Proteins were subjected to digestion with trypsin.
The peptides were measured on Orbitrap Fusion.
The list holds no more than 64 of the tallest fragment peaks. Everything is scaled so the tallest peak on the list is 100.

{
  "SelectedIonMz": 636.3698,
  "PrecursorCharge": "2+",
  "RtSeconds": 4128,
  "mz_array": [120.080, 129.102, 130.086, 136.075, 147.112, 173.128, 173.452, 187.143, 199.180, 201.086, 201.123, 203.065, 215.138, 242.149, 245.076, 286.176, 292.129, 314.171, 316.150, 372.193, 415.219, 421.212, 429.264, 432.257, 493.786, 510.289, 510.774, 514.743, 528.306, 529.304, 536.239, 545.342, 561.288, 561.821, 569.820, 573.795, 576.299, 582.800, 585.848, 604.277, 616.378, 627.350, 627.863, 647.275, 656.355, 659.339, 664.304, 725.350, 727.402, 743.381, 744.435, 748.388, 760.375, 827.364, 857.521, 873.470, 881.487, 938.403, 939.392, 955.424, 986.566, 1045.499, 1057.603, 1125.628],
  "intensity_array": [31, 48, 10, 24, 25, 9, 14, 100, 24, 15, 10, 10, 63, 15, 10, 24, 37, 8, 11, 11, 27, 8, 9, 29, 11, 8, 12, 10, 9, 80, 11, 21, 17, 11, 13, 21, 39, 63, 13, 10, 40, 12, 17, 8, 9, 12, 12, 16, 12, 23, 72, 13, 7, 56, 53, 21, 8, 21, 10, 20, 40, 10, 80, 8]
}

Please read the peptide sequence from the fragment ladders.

Precursor (2+) at m/z 636.3698: neutral mass 1270.725 Da.

y fragments, read from the C-terminus, starting with one water and one proton (19.018):
y1 147.112: +128.094 = K
y3 432.257: +285.145 = a gap that may be E + R, or V + W (this step gives no order)
y4 545.342: +113.085 = L/I
y5 616.378: +71.036 = A
y6 744.435: +128.057 = Q
y7 857.521: +113.086 = L/I
y8 986.566: +129.045 = E
y9 1057.603: +71.037 = A
Spacing between the final y ion and MH+: 214.13 = a gap that may be L/I + T (this step gives no order)

b series, N-terminal end first, starting from the mass of a proton (1.007):
b2 215.138: +214.131 = a gap that may be L/I + T (this step gives no order)
b3 286.176: +71.038 = A
b4 415.219: +129.043 = E
b5 528.306: +113.087 = L/I
b6 656.355: +128.049 = Q
b7 727.402: +71.047 = A
b 1125.628: +398.226 = a gap, not read here
How far from the last b ion to MH+ minus water? 128.09 = K

Together the steps give <214.131>AELQAL<285.145>K, with each open stretch written as its mass. Each L may be isoleucine.

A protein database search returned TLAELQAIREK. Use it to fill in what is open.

TL accounts for the 214.131 gap (calc. 214.132).
RE accounts for the 285.145 gap (calc. 285.144).
Whole peptide: calculated 1270.725 Da, measured 1270.725.

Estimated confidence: 0.99
Interpreted peaks: 187.143 (a2), 529.304 (y9²⁺), 1057.603 (y9), 744.435 (y6), 215.138 (b2), 857.521 (y7), 129.102 (y1-H2O), 986.566 (y8), 616.378 (y5), 432.257 (y3), 415.219 (b4), 147.112 (y1), 286.176 (b3), 545.342 (y4), 627.863 (precursor-NH3²⁺), 201.086 (int(AE)), 242.149 (int(LQ)), 585.848 (y10²⁺), 727.402 (b7), 493.786 (y8²⁺), 130.086 (y1-NH3), 656.355 (b6), 528.306 (b5), 429.264 (y7²⁺), 1125.628 (b10), 510.289 (b5-H2O), 314.171 (int(LAE))